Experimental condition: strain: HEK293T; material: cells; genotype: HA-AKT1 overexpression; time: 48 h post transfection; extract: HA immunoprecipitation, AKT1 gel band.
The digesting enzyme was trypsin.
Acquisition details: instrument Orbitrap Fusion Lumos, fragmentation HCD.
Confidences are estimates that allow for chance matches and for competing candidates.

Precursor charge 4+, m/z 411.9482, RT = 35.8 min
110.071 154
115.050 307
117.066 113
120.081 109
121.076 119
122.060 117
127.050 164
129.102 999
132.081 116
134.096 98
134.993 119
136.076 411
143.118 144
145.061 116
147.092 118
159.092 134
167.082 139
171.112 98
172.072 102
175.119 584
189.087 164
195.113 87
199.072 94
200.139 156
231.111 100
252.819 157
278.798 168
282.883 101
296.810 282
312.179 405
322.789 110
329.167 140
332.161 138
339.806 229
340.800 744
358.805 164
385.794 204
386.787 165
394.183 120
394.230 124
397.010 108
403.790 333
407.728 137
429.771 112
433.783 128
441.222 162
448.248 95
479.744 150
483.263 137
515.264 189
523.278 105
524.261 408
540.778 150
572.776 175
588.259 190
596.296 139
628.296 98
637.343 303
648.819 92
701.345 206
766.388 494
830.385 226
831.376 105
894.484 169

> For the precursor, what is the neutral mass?
The calculation (m/z − 1.00728) × 4 returns 1643.764 Da.

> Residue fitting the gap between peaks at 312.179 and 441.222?
Observed 129.043, residue mass 129.043, matched to glutamine (Q) with deamidation.

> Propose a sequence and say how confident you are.
LGGGSEDAKEIM(+15.99)Q(+0.98)HR
Estimated confidence: very strong
Alternative assignments: none in contention

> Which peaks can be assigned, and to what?
* 110.071 = imm(H)
* 143.118 = a2
* 171.112 = b2
* 172.072 = internal-GGG
* 175.119 = y1
* 200.139 = a3
* 312.179 = y2
* 441.222 = y3
* 479.744 = y7^2
* 483.263 = y8-64^2
* 515.264 = y8^2
* 524.261 = y4-64
* 540.778 = y9-64^2
* 572.776 = y9^2
* 588.259 = y4
* 628.296 = y10-18^2
* 637.343 = y5-64
* 701.345 = y5
* 766.388 = y6-64
* 830.385 = y6
* 894.484 = y7-64

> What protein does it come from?
RAC-alpha serine/threonine-protein kinase (AKT1, P31749), residues 392 to 406.

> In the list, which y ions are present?
y1, y2, y3, y4, y5, y6, y7, y8 and y9.

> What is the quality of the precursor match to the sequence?
Error in ppm: +3.9 (calculated m/z 411.9466).